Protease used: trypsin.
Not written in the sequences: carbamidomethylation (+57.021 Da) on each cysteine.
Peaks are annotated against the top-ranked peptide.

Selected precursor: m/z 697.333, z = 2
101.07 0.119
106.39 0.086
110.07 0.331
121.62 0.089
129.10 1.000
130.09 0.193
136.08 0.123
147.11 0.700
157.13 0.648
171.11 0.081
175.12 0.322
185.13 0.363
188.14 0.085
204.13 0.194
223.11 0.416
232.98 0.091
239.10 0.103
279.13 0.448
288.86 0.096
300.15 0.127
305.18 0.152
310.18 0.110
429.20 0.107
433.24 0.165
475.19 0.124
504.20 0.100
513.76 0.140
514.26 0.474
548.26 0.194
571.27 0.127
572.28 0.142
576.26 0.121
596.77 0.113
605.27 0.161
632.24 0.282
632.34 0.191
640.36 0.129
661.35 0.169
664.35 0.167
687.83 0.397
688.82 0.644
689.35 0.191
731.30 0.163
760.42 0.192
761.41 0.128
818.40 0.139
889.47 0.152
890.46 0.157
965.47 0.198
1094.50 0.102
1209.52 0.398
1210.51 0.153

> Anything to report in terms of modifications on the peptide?
No, there is none to report.

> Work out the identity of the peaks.
- 129.10: y1-H2O+
- 130.09: y1-NH3+
- 147.11: y1+
- 157.13: a2+
- 185.13: b2+
- 204.13: y2+
- 300.15: b3+
- 429.20: b4+
- 576.26: b5+
- 596.77: y10-NH3++
- 605.27: y10++
- 688.82: parent-NH3++
- 818.40: b7+
- 965.47: y8+
- 1094.50: y9+
- 1209.52: y10+

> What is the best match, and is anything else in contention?
1. ALDEFNKENEGK [very strong]

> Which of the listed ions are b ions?
b2, b3, b4, b5 and b7.

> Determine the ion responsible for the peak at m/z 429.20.
The peak at m/z 429.20 belongs to b4+, i.e. the first 4 residues (ALDE), charge 1+.

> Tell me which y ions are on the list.
y1, y2, y8, y9 and y10.